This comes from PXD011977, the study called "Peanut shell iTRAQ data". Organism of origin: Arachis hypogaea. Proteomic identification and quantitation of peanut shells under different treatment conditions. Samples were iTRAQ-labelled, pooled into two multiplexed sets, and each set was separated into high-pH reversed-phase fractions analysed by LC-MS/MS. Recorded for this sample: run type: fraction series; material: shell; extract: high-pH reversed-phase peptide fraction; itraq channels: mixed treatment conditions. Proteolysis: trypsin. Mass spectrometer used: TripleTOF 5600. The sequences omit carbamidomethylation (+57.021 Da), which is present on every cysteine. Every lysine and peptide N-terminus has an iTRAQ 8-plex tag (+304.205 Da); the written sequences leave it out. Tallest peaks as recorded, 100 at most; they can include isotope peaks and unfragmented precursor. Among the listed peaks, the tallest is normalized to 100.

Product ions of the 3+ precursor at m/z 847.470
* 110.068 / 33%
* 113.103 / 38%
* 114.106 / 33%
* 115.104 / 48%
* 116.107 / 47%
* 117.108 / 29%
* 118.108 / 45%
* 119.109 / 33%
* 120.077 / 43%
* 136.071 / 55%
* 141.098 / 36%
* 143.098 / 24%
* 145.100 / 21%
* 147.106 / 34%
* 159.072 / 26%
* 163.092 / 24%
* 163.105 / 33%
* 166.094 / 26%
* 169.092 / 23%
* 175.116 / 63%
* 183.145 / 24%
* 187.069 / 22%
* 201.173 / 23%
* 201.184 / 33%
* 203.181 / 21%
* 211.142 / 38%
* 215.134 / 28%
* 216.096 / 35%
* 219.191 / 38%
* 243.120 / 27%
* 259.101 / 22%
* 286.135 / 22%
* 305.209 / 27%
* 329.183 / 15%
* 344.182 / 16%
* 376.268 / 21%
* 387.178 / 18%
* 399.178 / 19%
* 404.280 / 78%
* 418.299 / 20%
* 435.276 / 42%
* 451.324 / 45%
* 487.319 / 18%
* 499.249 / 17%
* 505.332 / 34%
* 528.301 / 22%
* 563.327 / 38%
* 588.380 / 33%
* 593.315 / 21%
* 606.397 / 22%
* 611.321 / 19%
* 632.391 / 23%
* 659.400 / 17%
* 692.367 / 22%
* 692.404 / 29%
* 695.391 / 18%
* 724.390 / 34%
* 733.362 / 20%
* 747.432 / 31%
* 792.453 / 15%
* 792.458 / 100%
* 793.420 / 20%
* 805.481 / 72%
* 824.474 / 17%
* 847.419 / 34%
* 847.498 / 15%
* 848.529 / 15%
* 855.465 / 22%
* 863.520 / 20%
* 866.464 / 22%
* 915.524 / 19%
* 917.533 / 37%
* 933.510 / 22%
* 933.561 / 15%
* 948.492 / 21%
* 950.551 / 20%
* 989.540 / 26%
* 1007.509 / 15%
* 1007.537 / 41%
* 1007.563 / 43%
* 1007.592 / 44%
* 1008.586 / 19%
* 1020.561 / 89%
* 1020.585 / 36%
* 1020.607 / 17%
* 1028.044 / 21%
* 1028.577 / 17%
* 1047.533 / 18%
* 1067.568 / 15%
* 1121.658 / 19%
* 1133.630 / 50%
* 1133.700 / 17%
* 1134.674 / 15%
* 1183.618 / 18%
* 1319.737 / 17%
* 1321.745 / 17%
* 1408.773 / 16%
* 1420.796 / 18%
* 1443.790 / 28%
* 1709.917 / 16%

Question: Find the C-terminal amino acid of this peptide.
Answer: Arginine, written R.

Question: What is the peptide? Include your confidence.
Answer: VTTADASGLTGEISQLEQFIR (almost certain)

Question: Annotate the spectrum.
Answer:
1020.56 → y8
404.28 → b1
175.12 → y1
1133.63 → y9
115.10 → reporter ion
116.11 → reporter ion
118.11 → reporter ion
435.28 → y3
1007.54 → b8
113.10 → reporter ion
563.33 → y4
216.10 → int. ASG
505.33 → b2
114.11 → reporter ion
119.11 → reporter ion
117.11 → reporter ion
989.54 → b8-H2O
692.37 → y5
866.46 → y16-NH3++
933.51 → y7
487.32 → b2-H2O
659.40 → b4-H2O
499.25 → int. QLEQ
329.18 → int. ISQ
792.45 → b5

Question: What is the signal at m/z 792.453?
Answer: Assignment for m/z 792.453: b5, i.e. the first 5 residues (VTTAD), charge 1+.

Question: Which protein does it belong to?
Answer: Signal recognition particle receptor subunit beta (Ahy_A06g028798, A0A445CRQ0), residues 430 to 450 (shared; other genes: 2).